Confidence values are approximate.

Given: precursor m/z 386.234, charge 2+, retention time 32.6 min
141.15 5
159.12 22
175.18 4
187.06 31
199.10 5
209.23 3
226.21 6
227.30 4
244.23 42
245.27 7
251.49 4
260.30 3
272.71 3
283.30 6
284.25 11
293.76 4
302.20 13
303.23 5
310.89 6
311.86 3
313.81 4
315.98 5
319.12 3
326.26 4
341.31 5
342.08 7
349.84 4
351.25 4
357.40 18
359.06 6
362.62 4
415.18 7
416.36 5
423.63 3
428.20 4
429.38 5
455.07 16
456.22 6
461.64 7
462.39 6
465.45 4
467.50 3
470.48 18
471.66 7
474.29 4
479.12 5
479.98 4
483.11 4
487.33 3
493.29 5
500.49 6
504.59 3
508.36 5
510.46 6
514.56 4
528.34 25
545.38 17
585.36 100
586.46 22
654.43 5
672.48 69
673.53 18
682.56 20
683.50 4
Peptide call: VSDLIPK, 99%
Theoretical neutral mass: 770.4538 Da; Bond coverage: 5 of 6; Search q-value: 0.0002; Measured neutral mass: 770.453 Da; Order not fixed by the main ion series: P6-K7
Fragment matches:
- y5, 585.36
- y6, 672.48
- y2, 244.23
- b2, 187.06
- b5, 528.34
- a2, 159.12
- y5 iso1, 586.46
- y3, 357.40
- y6 iso1, 673.53
- y4, 470.48
- b3, 302.20
- b3-H2O, 284.25
- b4, 415.18
- y4 iso1, 471.66
- y2-H2O, 226.21
- y6-H2O, 654.43

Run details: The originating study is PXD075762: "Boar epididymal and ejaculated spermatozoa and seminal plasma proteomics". Sample source (organism): Sus scrofa domesticus. Experimental condition: strain: Pietrain; material: ejaculated spermatozoa; health: mature fertile; fraction: gel band 3; extract: SDS extraction, SDS-PAGE in-gel tryptic digest. Digestion enzyme: trypsin. Instrument = LTQ Orbitrap Velos; fragmentation = CID. The fragment scans are low resolution (about ±0.5 m/z).